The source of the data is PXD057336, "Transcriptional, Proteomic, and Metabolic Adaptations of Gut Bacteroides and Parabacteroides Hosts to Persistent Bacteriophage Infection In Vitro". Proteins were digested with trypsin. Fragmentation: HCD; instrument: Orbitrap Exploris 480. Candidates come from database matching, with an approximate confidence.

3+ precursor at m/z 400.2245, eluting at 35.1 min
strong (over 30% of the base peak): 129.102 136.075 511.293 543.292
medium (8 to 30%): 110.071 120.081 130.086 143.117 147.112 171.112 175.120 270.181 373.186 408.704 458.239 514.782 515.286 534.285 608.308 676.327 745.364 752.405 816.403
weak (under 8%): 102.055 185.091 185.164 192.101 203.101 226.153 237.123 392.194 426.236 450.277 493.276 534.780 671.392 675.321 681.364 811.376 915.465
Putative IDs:
- IGLVAHDAM(+15.99)KK, 0.99
Modifications: oxidation on M9 | Calculated mass: 1197.6540 Da | Precursor neutral mass: 1197.652 Da
Ion assignments: 110.071 [immonium H], 129.102 [y_1-H2O], 130.086 [y_1-NH3], 143.117 [a_2], 147.112 [y_1], 171.112 [b_2], 270.181 [int(GLV)], 373.186 [y_6++], 408.704 [y_7++], 458.239 [y_8++], 493.276 [y_4], 511.293 [y_10-CH4SO++], 514.782 [y_9++], 515.286 [y_9++ isotope], 534.285 [y_10-H2O++], 534.780 [y_10-NH3++], 543.292 [y_10++], 608.308 [y_5], 681.364 [y_6-CH4SO], 745.364 [y_6], 752.405 [y_7-CH4SO], 816.403 [y_7], 915.465 [y_8]